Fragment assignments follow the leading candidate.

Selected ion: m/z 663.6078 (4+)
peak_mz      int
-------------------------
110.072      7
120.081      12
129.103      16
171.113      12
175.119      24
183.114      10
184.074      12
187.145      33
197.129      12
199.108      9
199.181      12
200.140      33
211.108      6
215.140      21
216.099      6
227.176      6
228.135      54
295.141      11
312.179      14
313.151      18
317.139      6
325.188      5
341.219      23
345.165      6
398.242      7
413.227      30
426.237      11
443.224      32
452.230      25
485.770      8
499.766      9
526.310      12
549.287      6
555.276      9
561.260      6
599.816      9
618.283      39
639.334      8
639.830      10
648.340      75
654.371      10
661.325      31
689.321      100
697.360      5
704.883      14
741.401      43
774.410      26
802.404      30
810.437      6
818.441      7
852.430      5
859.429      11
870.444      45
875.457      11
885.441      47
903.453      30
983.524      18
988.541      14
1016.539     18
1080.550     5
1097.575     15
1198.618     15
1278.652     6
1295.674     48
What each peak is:
m/z 175.119: y1 +R
m/z 312.179: y2 +H
m/z 413.227: y3 +T
m/z 526.310: y4 +I
m/z 654.371: y5 +Q
m/z 741.401: y6 +S
m/z 870.444: y7 +E
m/z 983.524: y8 +L
m/z 1097.575: y9 +N
m/z 549.287: y9^2
m/z 1198.618: y10 +T
m/z 599.816: y10^2
m/z 1295.674: y11 +P
m/z 648.340: y11^2
m/z 704.883: y12^2 +L
m/z 818.441: y14^2 +IN
m/z 317.139: b2 +RC(+57.02)
m/z 561.260: b4 +PF
m/z 618.283: b5 +G
m/z 689.321: b6 +A
m/z 345.165: b6^2
m/z 802.404: b7 +I
m/z 903.453: b8 +T
m/z 452.230: b8^2
m/z 1016.539: b9 +I
m/z 852.430: y7-H2O
m/z 1080.550: y9-NH3
m/z 1278.652: y11-NH3
m/z 639.334: y11-H2O^2
m/z 639.830: y11-NH3^2
m/z 885.441: b8-H2O
m/z 443.224: b8-H2O^2
m/z 499.766: b9-H2O^2
m/z 661.325: a6
m/z 774.410: a7
m/z 875.457: a8
m/z 988.541: a9
m/z 171.113: internal PT-CO
m/z 187.145: internal IT-CO
m/z 197.129: internal IT-H2O
m/z 199.108: internal PT
m/z 199.181: internal II-CO
m/z 200.140: internal IN-CO
m/z 215.140: internal IT
m/z 216.099: internal TN
m/z 227.176: internal II
m/z 228.135: internal IN
m/z 295.141: internal PTN-H2O
m/z 313.151: internal PTN
m/z 325.188: internal NLP
m/z 341.219: internal IIN
m/z 426.237: internal NLPT
m/z 555.276: internal PTNLE
m/z 110.072: immonium H
m/z 120.081: immonium F
Rank 1: RC(+57.02)PFGAITIINLPTNLESQITHR (99%)
Formula: C116H191N35O34S
Monoisotopic mass: 2650.4013 Da
Intensity explained: 93%
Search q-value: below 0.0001
From protein: Translation initiation factor RLI1 (NCU03061, Q7SD02)
Observed mass: 2650.402 Da
Order taken from the database: R1-C2, P3-F4, I10-N11

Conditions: Derived from Neurospora crassa. The peptides come from proteins digested with trypsin. Measured on Q Exactive.